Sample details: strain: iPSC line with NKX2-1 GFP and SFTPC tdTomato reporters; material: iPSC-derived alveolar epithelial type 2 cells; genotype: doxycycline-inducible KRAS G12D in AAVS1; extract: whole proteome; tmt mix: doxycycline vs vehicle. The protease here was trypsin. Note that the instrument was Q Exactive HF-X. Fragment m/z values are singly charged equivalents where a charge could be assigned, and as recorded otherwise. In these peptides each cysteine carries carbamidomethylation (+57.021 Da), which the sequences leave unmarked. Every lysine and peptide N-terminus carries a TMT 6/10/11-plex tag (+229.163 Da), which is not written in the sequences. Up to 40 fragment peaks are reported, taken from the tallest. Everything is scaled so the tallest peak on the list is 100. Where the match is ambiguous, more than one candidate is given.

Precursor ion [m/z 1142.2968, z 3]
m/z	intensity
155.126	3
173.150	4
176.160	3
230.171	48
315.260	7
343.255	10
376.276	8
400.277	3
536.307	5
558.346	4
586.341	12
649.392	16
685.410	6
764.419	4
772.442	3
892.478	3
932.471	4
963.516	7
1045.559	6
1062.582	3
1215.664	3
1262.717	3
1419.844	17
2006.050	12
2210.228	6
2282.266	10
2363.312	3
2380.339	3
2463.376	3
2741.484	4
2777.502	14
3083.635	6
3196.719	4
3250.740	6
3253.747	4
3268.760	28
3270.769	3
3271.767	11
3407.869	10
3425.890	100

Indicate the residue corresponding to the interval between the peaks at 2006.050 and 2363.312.
Peak-to-peak difference 357.262; matches lysine (K) with a TMT 6/10/11-plex tag, residue mass 357.258.

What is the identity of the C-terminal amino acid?
Lysine, written K.

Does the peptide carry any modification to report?
No, there is none to report.

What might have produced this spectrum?
- LGGEVSCLVAGTKCDKVAQDLCK 0.99

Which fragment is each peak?
230.171: cleaved tag
315.260: a1
343.255: b1
376.276: y1
400.277: b2
536.307: y2
558.346: a4
586.341: b4
649.392: y3
685.410: b5
764.419: y4
772.442: b6
892.478: y5
932.471: b7
963.516: y6
1045.559: b8
1062.582: y7
1215.664: b10
1419.844: y8
2006.050: b15
2210.228: y13
2363.312: b16
2380.339: y15

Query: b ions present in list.
b1, b2, b4, b5, b6, b7, b8, b10, b15 and b16.